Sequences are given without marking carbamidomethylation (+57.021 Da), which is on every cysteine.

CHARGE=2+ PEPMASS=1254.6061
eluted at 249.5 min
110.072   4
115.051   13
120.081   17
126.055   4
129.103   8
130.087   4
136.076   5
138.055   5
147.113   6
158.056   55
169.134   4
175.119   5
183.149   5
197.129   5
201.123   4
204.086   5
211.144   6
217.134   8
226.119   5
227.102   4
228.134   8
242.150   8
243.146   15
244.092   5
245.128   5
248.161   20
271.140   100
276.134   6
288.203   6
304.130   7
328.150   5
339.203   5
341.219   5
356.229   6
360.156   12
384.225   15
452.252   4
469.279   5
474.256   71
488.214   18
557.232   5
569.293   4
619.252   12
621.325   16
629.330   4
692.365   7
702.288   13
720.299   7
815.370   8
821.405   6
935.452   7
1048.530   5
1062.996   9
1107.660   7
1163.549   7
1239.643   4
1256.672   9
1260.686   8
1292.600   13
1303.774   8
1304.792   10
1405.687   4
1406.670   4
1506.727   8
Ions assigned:
m/z 120.081: Imm-F
m/z 129.103: y1-H2O
m/z 130.087: y1-NH3
m/z 147.113: y1
m/z 158.056: b1
m/z 183.149: IP-CO internal
m/z 211.144: IP internal
m/z 217.134: PF-CO internal
m/z 227.102: PE internal
m/z 228.134: LN internal
m/z 243.146: a2
m/z 244.092: DQ internal
m/z 245.128: PF internal
m/z 248.161: y2
m/z 271.140: b2
m/z 328.150: PET internal
m/z 356.229: a3
m/z 360.156: PFD internal
m/z 384.225: b3
m/z 474.256: y4
m/z 488.214: PFDQ internal
m/z 619.252: PFDQM internal
m/z 621.325: y5
m/z 692.365: y6
m/z 720.299: PFDQMT internal
m/z 821.405: y7
m/z 935.452: y8
m/z 1048.530: y9
m/z 1062.996: y18++
m/z 1163.549: y10
m/z 1292.600: y11
m/z 1405.687: y12
m/z 1506.727: y13
First choice: (+43.01)-NLIPFDQMTIEDLNEAFPETK
Match confidence: 99%
PTMs: carbamylation on the N-terminus
Explained intensity: 72%
Bonds covered: 15 of 20
Protein match: ATP synthase peripheral stalk subunit d, mitochondrial (ATP5PD, O75947)
Species: Homo sapiens
Observed mass: 2507.198 Da
Order not fixed by the main ion series: P4-M8, P18-E19

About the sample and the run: Species sampled: Homo sapiens. The sample: material: cell line; strain: SNU119. The enzyme used for digestion was trypsin. Fragmented by HCD.